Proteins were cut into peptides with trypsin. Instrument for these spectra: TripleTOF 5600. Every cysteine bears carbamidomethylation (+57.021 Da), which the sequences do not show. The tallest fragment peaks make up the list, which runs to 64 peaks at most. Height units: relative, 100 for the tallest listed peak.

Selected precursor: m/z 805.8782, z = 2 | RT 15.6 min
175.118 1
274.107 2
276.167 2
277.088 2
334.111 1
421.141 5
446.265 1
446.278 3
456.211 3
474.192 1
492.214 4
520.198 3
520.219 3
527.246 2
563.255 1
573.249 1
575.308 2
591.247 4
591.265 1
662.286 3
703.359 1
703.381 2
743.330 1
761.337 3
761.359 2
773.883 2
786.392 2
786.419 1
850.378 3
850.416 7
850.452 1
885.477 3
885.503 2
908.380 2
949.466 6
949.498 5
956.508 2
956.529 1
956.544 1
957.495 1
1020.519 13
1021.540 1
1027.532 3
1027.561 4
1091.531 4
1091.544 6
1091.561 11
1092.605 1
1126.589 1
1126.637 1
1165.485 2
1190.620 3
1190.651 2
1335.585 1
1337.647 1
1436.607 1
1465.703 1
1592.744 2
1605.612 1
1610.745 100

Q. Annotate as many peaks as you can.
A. 175.118 -> y1, 276.167 -> y2, 446.278 -> y4, 575.308 -> y5, 703.381 -> y6, 850.416 -> y7, 949.466 -> y8, 1020.519 -> y9, 1091.544 -> y10, 1190.620 -> y11, 1337.647 -> y12, 274.107 -> b3, 421.141 -> b4, 520.198 -> b5, 591.247 -> b6, 662.286 -> b7, 761.359 -> b8, 908.380 -> b9, 1165.485 -> b11, 1335.585 -> b13, 1436.607 -> b14, 786.419 -> y7-CH4SO, 885.477 -> y8-CH4SO, 956.508 -> y9-CH4SO, 1027.561 -> y10-CH4SO, 456.211 -> b5-CH4SO, 527.246 -> b6-CH4SO, 573.249 -> b6-H2O, 743.330 -> b8-H2O, 492.214 -> a5, 563.255 -> a6, 773.883 -> prec-CH4SO^2+, 1610.745 -> prec, 334.111 -> GEM[+15.9949] internal, 1021.540 -> y9 isotope

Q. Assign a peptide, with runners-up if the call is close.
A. SGEM[+15.9949]VAAVM[+15.9949]QEGLTR
Certainty: 0.99

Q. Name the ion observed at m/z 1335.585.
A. m/z 1335.585, ion b13, the first 13 residues (SGEMVAAVMQEGL), charge 1+.

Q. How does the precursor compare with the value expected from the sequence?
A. The error is -1.3 ppm, given a calculated m/z of 805.8793.

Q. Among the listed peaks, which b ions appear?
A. b3, b4, b5, b6, b7, b8, b9, b11, b13 and b14.

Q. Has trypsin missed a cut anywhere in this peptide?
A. Missed sites: 0.